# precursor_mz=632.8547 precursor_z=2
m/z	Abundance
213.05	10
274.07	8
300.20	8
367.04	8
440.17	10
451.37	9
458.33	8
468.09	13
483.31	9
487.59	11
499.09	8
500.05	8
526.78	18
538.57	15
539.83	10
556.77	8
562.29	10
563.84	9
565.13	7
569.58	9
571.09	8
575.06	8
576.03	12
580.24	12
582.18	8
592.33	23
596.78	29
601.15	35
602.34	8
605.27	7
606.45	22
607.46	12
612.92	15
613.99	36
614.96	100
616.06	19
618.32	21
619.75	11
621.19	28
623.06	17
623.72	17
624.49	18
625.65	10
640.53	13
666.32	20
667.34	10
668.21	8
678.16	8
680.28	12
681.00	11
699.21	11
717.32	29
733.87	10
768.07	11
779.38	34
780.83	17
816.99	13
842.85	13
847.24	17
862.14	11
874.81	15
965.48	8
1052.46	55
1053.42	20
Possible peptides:
1) IVSWLQSYIR (confidence 99%)
Modified residues: none | Elemental formula: C60H93N15O15 | Intensity explained: 23% | Cleavages seen: 5 of 9 | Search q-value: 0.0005 | Order taken from the database: I1-V2, Q6-S7, Y8-R10
Annotated peaks: 1052.46 is y8; 779.38 is y6; 666.32 is y5; 1053.42 is y8 isotope; 526.78 is y8++; 623.72 is parent-H2O++; 468.09 is b4-H2O; 667.34 is y5 isotope; 213.05 is b2; 451.37 is y3; 483.31 is y7++; 300.20 is b3; 458.33 is a4; 965.48 is y7

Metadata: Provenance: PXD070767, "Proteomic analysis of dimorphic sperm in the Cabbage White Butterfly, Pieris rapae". Origin (species): Pieris rapae rapae. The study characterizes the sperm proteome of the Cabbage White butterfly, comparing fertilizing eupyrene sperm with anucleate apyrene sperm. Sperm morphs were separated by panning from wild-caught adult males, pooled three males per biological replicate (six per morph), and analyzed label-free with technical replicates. Conditions of this sample: health: wild-caught adult male. Proteins were digested with trypsin. Acquisition details: instrument Orbitrap Fusion Lumos, fragmentation CID. Fragment m/z values are accurate only to about 0.5.